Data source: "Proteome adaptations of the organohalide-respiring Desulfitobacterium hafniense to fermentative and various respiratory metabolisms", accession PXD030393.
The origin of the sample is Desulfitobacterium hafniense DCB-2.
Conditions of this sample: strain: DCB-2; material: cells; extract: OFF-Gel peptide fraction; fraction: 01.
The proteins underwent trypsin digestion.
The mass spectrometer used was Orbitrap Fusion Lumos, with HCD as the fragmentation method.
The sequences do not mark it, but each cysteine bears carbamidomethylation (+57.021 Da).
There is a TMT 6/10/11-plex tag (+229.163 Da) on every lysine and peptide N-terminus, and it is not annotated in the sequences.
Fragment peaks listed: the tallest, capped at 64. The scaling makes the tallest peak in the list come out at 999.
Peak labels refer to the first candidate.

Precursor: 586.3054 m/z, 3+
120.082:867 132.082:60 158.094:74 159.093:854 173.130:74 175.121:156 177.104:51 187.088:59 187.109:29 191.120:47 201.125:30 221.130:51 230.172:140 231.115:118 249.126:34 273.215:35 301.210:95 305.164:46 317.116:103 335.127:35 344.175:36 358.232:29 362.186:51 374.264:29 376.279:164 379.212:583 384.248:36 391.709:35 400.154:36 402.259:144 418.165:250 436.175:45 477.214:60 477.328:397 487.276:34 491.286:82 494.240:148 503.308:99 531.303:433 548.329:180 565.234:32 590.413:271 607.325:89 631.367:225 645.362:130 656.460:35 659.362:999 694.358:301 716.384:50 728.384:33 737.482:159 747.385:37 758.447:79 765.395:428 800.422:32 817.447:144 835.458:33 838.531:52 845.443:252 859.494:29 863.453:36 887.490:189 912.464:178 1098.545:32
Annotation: b4 659.362 | F immonium 120.082 | W immonium 159.093 | y3 379.212 | b3 531.303 | y7 765.395 | y6 694.358 | b5 845.443 | a4 631.367 | y8 912.464 | y1 175.121 | y4 494.240 | b2 402.259 | a5 817.447 | intact tag 230.172 | a3 503.308 | b1 301.210 | y5 607.325 | y1-NH3 158.094 | int SI-CO 173.130 | y4-NH3 477.214 | y3-NH3 362.186 | y2-NH3 305.164 | y7-H2O 747.385 | b2-H2O 384.248 | a1 273.215 | y9 1098.545 | int SI 201.125 | a2 374.264
What it could be:
1. ATEQWFASIDGFR [99%]
Elemental formula: C78[13C]4H118N19[15N]O23
Intensity explained: 69%
Cleavages seen: 11 of 12
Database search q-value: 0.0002
Species: Desulfitobacterium hafniense
Order taken from the database: G11-F12